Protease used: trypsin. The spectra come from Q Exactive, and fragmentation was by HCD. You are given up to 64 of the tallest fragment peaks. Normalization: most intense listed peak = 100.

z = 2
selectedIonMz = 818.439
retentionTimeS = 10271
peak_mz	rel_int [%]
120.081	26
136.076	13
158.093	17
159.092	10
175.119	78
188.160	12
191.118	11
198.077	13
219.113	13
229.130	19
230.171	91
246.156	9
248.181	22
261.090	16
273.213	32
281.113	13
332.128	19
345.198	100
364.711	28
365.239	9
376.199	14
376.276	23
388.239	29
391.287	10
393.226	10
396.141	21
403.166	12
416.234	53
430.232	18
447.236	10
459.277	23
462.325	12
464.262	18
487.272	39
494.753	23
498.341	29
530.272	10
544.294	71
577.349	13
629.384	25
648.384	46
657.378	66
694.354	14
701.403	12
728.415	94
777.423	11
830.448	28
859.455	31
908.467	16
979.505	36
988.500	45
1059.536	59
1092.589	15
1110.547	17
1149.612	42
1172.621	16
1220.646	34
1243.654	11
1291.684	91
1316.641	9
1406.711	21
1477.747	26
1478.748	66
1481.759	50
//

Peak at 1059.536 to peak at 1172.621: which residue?
The residue mass of leucine or isoleucine (L/I) is 113.084, which matches the gap of 113.085.

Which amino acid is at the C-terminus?
R, that is, arginine.

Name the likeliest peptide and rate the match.
  (+229.16)-DAAGIAMEAIAFAR [99%]

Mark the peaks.
120.081 is imm(F), 158.093 is y1-NH3, 175.119 is y1, 191.118 is int. AF-CO, 219.113 is int. AF, 229.130 is y2-NH3, 230.171 is tag ion, 246.156 is y2, 261.090 is int. ME, 332.128 is int. AME, 345.198 is b1, 376.199 is y3-NH3, 388.239 is a2, 393.226 is y3, 403.166 is int. AMEA, 416.234 is b2, 447.236 is y4-NH3, 459.277 is a3, 464.262 is y4, 487.272 is b3, 544.294 is b4, 577.349 is y5, 629.384 is a5, 648.384 is y6, 657.378 is b5, 728.415 is b6, 777.423 is y7, 859.455 is b7, 908.467 is y8, 979.505 is y9, 988.500 is b8, 1059.536 is b9, 1092.589 is y10, 1149.612 is y11, 1172.621 is b10, 1220.646 is y12, 1243.654 is b11, 1291.684 is y13

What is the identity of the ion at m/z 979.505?
m/z 979.505 is assigned as y9, that is, the last 9 residues (AMEAIAFAR), charge 1+.